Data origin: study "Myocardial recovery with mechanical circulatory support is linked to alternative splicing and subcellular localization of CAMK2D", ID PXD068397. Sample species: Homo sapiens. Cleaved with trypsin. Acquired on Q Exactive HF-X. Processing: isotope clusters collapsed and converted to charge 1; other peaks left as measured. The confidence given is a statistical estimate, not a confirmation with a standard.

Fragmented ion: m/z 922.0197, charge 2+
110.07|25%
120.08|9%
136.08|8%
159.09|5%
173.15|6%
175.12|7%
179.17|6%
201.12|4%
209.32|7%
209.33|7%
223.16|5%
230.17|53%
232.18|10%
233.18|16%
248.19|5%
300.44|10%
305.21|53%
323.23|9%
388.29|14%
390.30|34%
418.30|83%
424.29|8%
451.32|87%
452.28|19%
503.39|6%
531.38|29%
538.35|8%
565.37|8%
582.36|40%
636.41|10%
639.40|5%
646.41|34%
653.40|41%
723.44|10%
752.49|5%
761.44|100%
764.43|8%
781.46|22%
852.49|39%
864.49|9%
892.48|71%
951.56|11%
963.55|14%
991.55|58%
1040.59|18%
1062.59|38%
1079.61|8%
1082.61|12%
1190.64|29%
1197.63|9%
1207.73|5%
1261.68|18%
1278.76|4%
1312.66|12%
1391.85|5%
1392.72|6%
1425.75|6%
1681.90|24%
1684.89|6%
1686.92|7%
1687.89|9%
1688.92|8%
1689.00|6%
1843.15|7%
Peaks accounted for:
m/z 451.32: y1
m/z 582.36: y2
m/z 653.40: y3
m/z 781.46: y4
m/z 852.49: y5
m/z 951.56: y6
m/z 1082.61: y7
m/z 1197.63: y8
m/z 1312.66: y9
m/z 1425.75: y10
m/z 418.30: b1
m/z 531.38: b2
m/z 646.41: b3
m/z 761.44: b4
m/z 892.48: b5
m/z 991.55: b6
m/z 1062.59: b7
m/z 1190.64: b8
m/z 1261.68: b9
m/z 1392.72: b10
m/z 764.43: y4-NH3
m/z 390.30: a1
m/z 503.39: a2
m/z 864.49: a5
m/z 963.55: a6
m/z 305.21: intact tag
Rank 1: [TMTpro]-LIDDMVAQAMK[TMTpro]
ID confidence: 99%
Also possible: none close
PTMs: a TMTpro tag on the N-terminus and a TMTpro tag on K11 | Chemical formula: C68[13C]14H141N15[15N]4O23S2 | Theoretical neutral mass: 1842.0240 Da | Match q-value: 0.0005 | Protein: Isocitrate dehydrogenase [NADP] cytoplasmic (IDH1, O75874) | Position in protein: 250-260 | Taxon: Homo sapiens | Stretches of unproven order: none